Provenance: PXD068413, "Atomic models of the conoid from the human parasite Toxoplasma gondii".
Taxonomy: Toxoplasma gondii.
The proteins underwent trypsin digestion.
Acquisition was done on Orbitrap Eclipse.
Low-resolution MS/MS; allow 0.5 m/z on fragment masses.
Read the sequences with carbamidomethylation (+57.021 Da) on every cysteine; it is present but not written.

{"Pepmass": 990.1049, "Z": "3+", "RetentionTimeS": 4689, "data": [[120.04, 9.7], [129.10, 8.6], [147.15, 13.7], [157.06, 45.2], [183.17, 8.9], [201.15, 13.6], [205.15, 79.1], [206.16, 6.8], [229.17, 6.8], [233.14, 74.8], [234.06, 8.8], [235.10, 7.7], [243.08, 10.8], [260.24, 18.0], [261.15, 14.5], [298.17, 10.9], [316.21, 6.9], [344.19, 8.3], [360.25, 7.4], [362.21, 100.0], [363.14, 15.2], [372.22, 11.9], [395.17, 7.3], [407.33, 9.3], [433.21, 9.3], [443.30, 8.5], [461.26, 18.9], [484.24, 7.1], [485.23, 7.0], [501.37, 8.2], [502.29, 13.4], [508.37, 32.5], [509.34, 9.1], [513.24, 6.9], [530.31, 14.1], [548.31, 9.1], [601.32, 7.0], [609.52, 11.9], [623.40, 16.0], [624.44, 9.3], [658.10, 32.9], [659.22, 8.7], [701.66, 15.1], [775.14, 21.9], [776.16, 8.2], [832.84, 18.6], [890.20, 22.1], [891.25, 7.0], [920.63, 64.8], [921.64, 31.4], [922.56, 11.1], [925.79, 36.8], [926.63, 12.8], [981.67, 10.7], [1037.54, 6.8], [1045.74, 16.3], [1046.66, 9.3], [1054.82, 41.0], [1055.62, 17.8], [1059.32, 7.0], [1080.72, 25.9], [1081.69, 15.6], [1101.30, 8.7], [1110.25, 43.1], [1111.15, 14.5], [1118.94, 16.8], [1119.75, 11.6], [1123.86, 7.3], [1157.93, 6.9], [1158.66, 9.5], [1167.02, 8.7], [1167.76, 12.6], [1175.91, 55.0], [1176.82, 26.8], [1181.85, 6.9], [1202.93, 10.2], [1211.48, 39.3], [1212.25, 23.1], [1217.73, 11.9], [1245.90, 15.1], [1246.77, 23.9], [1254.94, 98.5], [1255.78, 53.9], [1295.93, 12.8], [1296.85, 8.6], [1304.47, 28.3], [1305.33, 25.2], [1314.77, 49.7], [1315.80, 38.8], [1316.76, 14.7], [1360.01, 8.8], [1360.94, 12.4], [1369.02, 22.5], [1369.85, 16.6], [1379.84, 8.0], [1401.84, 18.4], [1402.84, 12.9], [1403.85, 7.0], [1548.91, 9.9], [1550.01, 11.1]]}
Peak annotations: 120.04 -> immonium F, 129.10 -> y1-H2O, 147.15 -> y1, 205.15 -> a2, 233.14 -> b2, 260.24 -> y2, 344.19 -> b3-H2O, 362.21 -> b3, 363.14 -> b3 13C, 407.33 -> y3, 443.30 -> b4-H2O, 461.26 -> b4, 508.37 -> y4, 509.34 -> y4 13C, 530.31 -> b5-H2O, 548.31 -> b5, 601.32 -> b6-H2O, 609.52 -> y10++, 623.40 -> y5, 658.10 -> y11++, 701.66 -> y12++ or b13-H2O++, 775.14 -> y13++, 832.84 -> y14++, 890.20 -> y15++, 920.63 -> y8, 921.64 -> y8 13C, 925.79 -> y16++, 1054.82 -> y18++, 1080.72 -> y9, 1081.69 -> y9 13C, 1118.94 -> y19++, 1175.91 -> y20++, 1211.48 -> y21++, 1217.73 -> y10, 1254.94 -> y22++, 1304.47 -> y23++, 1314.77 -> y11, 1315.80 -> y11 13C, 1369.02 -> y24++, 1401.84 -> y12, 1402.84 -> y12 13C, 1548.91 -> y13, 1550.01 -> y13 13C
Possible identities:
1) TMEVSANQEEADDFSPHCPSIDTFLK 0.99
Mass error: +0.9 ppm; Backbone bonds with an ion: 21 of 25; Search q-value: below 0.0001; Protein match: Ubiquitin-like domain-containing protein (TGME49_278780, S8ESJ2); Order taken from the database: T1-M2, P19-I21